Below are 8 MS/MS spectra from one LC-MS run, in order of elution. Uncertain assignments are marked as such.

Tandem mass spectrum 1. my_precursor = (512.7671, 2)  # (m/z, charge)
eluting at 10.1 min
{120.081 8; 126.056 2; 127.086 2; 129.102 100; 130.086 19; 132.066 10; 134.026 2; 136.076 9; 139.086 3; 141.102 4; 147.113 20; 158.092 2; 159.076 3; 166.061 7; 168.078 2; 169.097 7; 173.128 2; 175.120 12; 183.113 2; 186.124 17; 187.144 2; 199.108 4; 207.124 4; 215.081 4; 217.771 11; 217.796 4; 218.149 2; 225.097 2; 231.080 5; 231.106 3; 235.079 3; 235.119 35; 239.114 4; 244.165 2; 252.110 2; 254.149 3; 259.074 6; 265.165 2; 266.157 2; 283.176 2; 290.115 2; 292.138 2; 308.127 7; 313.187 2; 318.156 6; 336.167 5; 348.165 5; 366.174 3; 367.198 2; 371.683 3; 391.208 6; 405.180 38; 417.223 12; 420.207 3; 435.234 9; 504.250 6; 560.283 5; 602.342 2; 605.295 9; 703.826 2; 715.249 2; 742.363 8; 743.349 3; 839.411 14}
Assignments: 147.113 [y1] | 308.127 [y2] | 405.180 [y3] | 504.250 [y4] | 605.295 [y5] | 371.683 [y6^2+] | 839.411 [y7] | 420.207 [y7^2+] | 186.124 [b2] | 283.176 [b3] | 129.102 [y1-H2O] | 130.086 [y1-NH3] | 290.115 [y2-H2O] | 169.097 [b2-NH3] | 265.165 [b3-H2O] | 602.342 [b6-H2O] | 318.156 [int(PHT-H2O)] | 336.167 [int(PHT)] | 435.234 [int(PHTV)]
Candidate: GKPHTVPC[+58.0055]K
How sure: high, 90%
Observed mass: 1023.520 Da

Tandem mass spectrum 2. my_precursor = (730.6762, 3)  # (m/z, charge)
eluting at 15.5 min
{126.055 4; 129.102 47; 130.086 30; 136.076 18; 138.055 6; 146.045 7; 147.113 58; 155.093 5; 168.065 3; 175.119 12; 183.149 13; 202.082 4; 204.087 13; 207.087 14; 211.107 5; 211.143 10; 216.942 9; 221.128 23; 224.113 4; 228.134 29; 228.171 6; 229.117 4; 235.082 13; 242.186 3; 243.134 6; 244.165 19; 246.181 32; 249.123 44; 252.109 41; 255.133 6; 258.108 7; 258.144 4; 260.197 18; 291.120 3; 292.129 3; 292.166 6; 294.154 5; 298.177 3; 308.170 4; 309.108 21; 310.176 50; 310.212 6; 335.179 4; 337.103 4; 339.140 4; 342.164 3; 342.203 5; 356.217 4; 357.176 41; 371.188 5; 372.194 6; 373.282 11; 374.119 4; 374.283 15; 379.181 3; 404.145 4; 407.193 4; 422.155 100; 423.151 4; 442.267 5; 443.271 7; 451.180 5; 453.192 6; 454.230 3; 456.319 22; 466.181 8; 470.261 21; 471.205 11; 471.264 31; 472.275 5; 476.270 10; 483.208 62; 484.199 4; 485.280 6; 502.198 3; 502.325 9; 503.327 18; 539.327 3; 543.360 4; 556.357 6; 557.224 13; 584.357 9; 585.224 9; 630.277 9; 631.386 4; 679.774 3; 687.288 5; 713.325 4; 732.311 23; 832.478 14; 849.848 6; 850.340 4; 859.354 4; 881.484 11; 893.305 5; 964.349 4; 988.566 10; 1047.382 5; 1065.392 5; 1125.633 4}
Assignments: 147.113 [y1] | 246.181 [y2] | 456.319 [y4] | 832.478 [y8] | 988.566 [y9] | 1125.633 [y10] | 252.109 [b2] | 339.140 [b3] | 502.198 [b4] | 893.305 [b7] | 964.349 [b8] | 1065.392 [b9] | 679.774 [b11^2+] | 129.102 [y1-H2O] | 130.086 [y1-NH3] | 228.171 [y2-H2O] | 235.082 [b2-NH3] | 484.199 [b4-H2O] | 374.119 [b6-NH3^2+] | 1047.382 [b9-H2O] | 224.113 [a2] | 298.177 [int(SPI)] | 310.212 [int(PIV)] | 136.076 [immonium Y]
Candidate: HNSYTC[+58.0055]EATHK[+27.9949]TSTSPIVK
How sure: low, 40%
Other possibilities: another sequence or form, low, 60%
Observed mass: 2189.007 Da

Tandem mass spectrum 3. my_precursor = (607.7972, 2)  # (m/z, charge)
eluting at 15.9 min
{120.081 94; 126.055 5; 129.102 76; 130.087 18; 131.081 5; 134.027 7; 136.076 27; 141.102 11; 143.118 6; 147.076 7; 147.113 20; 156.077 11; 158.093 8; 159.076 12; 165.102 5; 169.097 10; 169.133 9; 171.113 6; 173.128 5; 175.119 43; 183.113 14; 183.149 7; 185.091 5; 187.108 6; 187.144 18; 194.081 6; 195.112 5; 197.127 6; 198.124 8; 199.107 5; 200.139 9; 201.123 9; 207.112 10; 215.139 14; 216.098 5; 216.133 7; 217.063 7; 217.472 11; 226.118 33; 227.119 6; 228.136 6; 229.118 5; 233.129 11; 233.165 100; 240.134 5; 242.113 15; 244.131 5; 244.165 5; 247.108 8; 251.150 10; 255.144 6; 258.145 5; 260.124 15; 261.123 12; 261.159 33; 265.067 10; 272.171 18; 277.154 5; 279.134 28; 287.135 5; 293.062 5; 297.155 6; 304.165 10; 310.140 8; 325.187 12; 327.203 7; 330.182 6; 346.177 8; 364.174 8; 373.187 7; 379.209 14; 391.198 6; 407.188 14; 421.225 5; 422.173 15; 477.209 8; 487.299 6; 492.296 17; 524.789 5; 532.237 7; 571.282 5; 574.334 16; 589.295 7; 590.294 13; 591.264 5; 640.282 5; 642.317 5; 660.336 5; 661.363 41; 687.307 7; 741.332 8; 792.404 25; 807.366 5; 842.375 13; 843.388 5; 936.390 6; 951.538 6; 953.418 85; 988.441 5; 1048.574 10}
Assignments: 175.119 [y1] | 272.171 [y2] | 487.299 [y4] | 574.334 [y5] | 661.363 [y6] | 792.404 [y7] | 953.418 [y8] | 477.209 [y8^2+] | 261.159 [b2] | 422.173 [b3] | 158.093 [y1-NH3] | 255.144 [y2-NH3] | 936.390 [y8-NH3] | 233.165 [a2] | 120.081 [immonium F]
Candidate: FIC[+58.0055]MSSSKPR selected as M+1
How sure: moderate, 80%
Other possibilities: another sequence or form, very low, 20%
Observed mass: 1213.580 Da (M+1 peak)

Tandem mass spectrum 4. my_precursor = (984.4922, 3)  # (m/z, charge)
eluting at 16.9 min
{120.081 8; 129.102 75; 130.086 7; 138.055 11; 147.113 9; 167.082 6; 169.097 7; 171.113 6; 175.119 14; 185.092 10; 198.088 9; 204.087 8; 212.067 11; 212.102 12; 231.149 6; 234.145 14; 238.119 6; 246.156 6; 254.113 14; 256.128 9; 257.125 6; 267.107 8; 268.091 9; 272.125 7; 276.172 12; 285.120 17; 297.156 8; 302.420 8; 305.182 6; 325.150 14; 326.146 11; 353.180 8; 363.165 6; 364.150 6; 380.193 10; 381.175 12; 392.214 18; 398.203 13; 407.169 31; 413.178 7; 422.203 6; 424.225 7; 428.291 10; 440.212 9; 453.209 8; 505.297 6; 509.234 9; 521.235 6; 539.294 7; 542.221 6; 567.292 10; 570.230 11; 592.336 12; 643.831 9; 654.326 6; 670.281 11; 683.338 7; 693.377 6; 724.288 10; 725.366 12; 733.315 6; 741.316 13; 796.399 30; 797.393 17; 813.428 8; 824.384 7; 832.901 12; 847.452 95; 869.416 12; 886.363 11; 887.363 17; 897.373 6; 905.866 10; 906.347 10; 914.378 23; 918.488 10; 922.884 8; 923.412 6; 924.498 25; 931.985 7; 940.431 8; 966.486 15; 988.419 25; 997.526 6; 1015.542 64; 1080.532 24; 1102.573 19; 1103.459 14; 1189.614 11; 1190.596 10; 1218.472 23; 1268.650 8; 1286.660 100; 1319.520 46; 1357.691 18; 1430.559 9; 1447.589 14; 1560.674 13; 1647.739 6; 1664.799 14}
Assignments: 147.113 [y1] | 234.145 [y2] | 305.182 [y3] | 392.214 [y4] | 505.297 [y5] | 592.336 [y6] | 693.377 [y7] | 847.452 [y9] | 424.225 [y9^2+] | 918.488 [y10] | 1015.542 [y11] | 1102.573 [y12] | 1189.614 [y13] | 1286.660 [y14] | 643.831 [y14^2+] | 1357.691 [y15] | 276.172 [b2] | 567.292 [b5] | 654.326 [b6] | 725.366 [b7] | 796.399 [b8] | 924.498 [b9] | 797.393 [b15^2+] | 1664.799 [b16] | 832.901 [b16^2+] | 129.102 [y1-H2O] | 130.086 [y1-NH3] | 997.526 [y11-H2O] | 1268.650 [y14-H2O] | 824.384 [b16-NH3^2+] | 539.294 [a5] | 167.082 [int(PS-H2O)] | 169.097 [int(AP)] | 185.092 [int(PS)] | 212.102 [int(PN)] | 238.119 [int(APS-H2O)] | 254.113 [int(PSS-H2O)] | 256.128 [int(APS)] | 272.125 [int(PSS)] | 297.156 [int(QAP)] | 326.146 [int(PNN)] | 353.180 [int(SPAP)] | 363.165 [int(GFSA)] | 413.178 [int(PNNS)] | 440.212 [int(PSSPA)] | 542.221 [int(PNNSE)] | 670.281 [int(PNNSEQ)] | 120.081 [immonium F]
Candidate: KFSGFSAAKPNNSEQAPSSPAPGTSLSASK selected as M+1
How sure: very high, 99%
Bonds covered: 20 of 29
Observed mass: 2950.455 Da (M+1 peak)
Residues whose order the peaks leave open: K1-F2, S3-F5, P10-Q15, P22-G23

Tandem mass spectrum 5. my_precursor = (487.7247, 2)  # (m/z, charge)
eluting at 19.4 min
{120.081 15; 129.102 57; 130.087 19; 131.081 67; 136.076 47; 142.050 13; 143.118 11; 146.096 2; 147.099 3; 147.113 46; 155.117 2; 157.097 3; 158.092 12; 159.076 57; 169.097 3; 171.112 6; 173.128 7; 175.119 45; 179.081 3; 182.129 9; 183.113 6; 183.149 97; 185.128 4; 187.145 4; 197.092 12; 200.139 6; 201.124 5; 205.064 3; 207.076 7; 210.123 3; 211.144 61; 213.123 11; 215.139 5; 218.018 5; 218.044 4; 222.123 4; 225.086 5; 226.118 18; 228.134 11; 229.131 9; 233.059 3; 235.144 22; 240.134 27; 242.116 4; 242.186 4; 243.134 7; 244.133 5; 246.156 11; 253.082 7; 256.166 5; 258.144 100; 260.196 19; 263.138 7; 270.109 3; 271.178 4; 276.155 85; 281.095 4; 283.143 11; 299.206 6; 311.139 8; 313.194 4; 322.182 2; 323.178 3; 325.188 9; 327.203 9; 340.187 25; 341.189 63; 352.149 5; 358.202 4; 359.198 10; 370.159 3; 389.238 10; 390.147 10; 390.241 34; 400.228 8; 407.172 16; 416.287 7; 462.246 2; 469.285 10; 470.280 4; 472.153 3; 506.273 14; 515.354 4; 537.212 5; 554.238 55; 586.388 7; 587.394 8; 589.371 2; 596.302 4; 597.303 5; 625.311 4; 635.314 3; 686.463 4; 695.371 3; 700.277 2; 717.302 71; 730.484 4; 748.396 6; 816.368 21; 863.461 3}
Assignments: 175.119 [y1] | 246.156 [y2] | 407.172 [y3] | 554.238 [y4] | 717.302 [y5] | 816.368 [y6] | 159.076 [b2] | 258.144 [b3] | 158.092 [y1-NH3] | 229.131 [y2-NH3] | 390.147 [y3-NH3] | 537.212 [y4-NH3] | 700.277 [y5-NH3] | 240.134 [b3-H2O] | 131.081 [a2] | 472.153 [int(YFC[+58.0055])] | 120.081 [immonium F] | 136.076 [immonium Y]
Candidate: SAVYFC[+58.0055]AR
How sure: high, 90%
Observed mass: 973.435 Da

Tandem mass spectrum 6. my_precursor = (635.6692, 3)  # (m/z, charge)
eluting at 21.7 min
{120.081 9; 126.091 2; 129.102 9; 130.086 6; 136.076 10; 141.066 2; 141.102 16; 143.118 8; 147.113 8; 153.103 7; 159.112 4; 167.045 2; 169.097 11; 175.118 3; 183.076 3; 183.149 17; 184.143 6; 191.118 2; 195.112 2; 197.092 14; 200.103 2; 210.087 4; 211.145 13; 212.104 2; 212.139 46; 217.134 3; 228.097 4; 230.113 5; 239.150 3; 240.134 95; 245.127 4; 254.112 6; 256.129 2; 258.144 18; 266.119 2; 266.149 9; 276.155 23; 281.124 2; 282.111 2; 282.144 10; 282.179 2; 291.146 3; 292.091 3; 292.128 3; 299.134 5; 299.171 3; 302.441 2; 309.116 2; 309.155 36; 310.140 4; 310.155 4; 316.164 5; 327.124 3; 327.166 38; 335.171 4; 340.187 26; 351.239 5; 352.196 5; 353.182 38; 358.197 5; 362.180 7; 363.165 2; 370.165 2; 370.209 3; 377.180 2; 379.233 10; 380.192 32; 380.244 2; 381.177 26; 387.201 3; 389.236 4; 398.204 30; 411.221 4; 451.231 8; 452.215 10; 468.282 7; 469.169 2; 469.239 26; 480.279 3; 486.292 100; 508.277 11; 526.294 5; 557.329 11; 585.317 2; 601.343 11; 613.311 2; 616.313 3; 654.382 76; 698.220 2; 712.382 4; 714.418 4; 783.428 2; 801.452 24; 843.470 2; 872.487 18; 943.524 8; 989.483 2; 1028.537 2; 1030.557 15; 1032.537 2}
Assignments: 175.118 [y1] | 601.343 [y5] | 714.418 [y6] | 843.470 [y7] | 1028.537 [y10] | 613.311 [b5] | 712.382 [b6] | 989.483 [b9] | 239.150 [b2-NH3] | 120.081 [b2-NH3^2+] | 585.317 [a5] | 136.076 [immonium Y]
Candidate: VRPC[+58.0055]VVYGGAEIGQQIR selected as M+2
How sure: low, 55%
Other possibilities: another sequence or form, low, 45%
Observed mass: 1903.986 Da (M+2 peak)

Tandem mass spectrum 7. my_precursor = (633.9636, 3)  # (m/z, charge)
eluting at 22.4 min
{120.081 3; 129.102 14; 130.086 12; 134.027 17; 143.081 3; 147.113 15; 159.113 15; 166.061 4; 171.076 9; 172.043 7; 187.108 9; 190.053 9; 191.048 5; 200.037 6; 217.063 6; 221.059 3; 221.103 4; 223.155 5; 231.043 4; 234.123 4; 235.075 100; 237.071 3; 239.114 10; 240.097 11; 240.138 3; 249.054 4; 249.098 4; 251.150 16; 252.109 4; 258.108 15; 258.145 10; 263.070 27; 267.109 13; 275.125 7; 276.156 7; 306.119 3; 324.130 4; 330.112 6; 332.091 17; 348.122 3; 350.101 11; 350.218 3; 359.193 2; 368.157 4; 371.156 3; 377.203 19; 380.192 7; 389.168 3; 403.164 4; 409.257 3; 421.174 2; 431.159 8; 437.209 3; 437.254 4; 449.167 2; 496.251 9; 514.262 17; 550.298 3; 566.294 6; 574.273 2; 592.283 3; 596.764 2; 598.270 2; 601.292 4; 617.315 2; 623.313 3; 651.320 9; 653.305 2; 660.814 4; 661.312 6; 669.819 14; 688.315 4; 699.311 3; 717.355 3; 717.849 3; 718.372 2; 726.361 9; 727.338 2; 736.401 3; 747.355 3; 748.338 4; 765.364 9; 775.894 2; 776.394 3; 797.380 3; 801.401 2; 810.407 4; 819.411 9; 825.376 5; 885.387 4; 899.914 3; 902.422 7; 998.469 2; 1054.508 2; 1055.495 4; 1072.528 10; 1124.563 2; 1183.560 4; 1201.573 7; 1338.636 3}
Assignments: 147.113 [y1] | 276.156 [y2] | 377.203 [y3] | 514.262 [y4] | 651.320 [y5] | 765.364 [y6] | 902.422 [y7] | 1072.528 [y9] | 1201.573 [y10] | 601.292 [y10^2+] | 1338.636 [y11] | 669.819 [y11^2+] | 726.361 [y12^2+] | 775.894 [y13^2+] | 819.411 [y14^2+] | 899.914 [y15^2+] | 263.070 [b2] | 350.101 [b3] | 449.167 [b4] | 699.311 [b6] | 998.469 [b9] | 129.102 [y1-H2O] | 130.086 [y1-NH3] | 258.145 [y2-H2O] | 359.193 [y3-H2O] | 496.251 [y4-H2O] | 747.355 [y6-H2O] | 748.338 [y6-NH3] | 1054.508 [y9-H2O] | 1055.495 [y9-NH3] | 1183.560 [y10-H2O] | 592.283 [y10-H2O^2+] | 660.814 [y11-H2O^2+] | 717.355 [y12-H2O^2+] | 717.849 [y12-NH3^2+] | 810.407 [y14-H2O^2+] | 332.091 [b3-H2O] | 431.159 [b4-H2O] | 235.075 [a2] | 421.174 [a4] | 159.113 [int(SV-CO)] | 187.108 [int(SV)] | 221.059 [int(C[+58.0055]S-CO)] | 221.103 [int(HT-H2O)] | 223.155 [int(LH-CO)] | 231.043 [int(C[+58.0055]S-H2O)] | 239.114 [int(HT)] | 249.054 [int(C[+58.0055]S)] | 249.098 [int(HE-H2O)] | 251.150 [int(LH)] | 252.109 [int(HN)] | 267.109 [int(HE)] | 275.125 [int(HH)] | 306.119 [int(HEG-H2O)] | 324.130 [int(HEG)] | 330.112 [int(C[+58.0055]SV-H2O)] | 348.122 [int(C[+58.0055]SV)] | 350.218 [int(VLH)] | 368.157 [int(HTE)] | 380.192 [int(LHE)] | 389.168 [int(HNH)] | 437.254 [int(SVLH)] | 661.312 [y11-H2O^2+ iso1] | 776.394 [y13^2+ iso1]
Candidate: TC[+58.0055]SVLHEGLHNHHTEK
How sure: high, 90%
Observed mass: 1898.869 Da

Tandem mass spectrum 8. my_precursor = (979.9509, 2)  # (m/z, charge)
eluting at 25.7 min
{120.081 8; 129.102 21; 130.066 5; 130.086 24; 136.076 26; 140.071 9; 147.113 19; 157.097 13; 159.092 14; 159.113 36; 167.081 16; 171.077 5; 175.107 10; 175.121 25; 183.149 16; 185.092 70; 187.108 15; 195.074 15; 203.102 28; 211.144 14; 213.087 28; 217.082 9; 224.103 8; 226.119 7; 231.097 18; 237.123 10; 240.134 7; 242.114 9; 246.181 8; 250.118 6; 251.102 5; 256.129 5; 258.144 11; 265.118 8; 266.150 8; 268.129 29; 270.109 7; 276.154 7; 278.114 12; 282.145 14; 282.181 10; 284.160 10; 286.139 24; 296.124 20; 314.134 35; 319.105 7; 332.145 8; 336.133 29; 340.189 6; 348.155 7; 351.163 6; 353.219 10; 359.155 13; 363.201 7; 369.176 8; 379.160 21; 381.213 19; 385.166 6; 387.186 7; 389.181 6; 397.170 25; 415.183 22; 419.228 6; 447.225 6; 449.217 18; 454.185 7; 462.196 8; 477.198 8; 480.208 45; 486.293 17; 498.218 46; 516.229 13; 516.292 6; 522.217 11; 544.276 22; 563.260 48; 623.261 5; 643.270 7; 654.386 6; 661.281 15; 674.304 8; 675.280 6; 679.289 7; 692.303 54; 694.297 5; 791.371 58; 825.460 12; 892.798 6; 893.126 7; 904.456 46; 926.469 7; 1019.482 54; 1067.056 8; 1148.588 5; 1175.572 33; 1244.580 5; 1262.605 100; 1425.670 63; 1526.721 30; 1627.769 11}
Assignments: 175.121 [y1] | 336.133 [y2] | 449.217 [y3] | 563.260 [y4] | 692.303 [y5] | 791.371 [y6] | 904.456 [y7] | 1019.482 [y8] | 1175.572 [y9] | 1262.605 [y10] | 1425.670 [y11] | 1526.721 [y12] | 1627.769 [y13] | 231.097 [b2] | 332.145 [b3] | 319.105 [y2-NH3] | 675.280 [y5-NH3] | 213.087 [b2-H2O] | 314.134 [b3-H2O] | 415.183 [b4-H2O] | 516.229 [b5-H2O] | 679.289 [b6-H2O] | 203.102 [a2] | 237.123 [int(TY-CO)] | 251.102 [int(YS)] | 265.118 [int(TY)] | 359.155 [int(SK[+27.9949]D)] | 522.217 [int(YSK[+27.9949]D)] | 136.076 [immonium Y]
Candidate: ETTTTYSK[+27.9949]DIVENIC[+58.0055]R
How sure: low, 40%
Other possibilities: another sequence or form, low, 60%
Observed mass: 1957.887 Da

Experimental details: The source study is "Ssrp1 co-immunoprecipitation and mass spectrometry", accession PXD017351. The biological material was derived from Mus musculus. Sample details: strain: E14 embryonic stem cells; material: cells; treatment: bait: 3HA-Ssrp1; extract: anti-HA immunoprecipitation. Protein digestion was performed with trypsin. Which instrument and fragmentation? Q Exactive and HCD.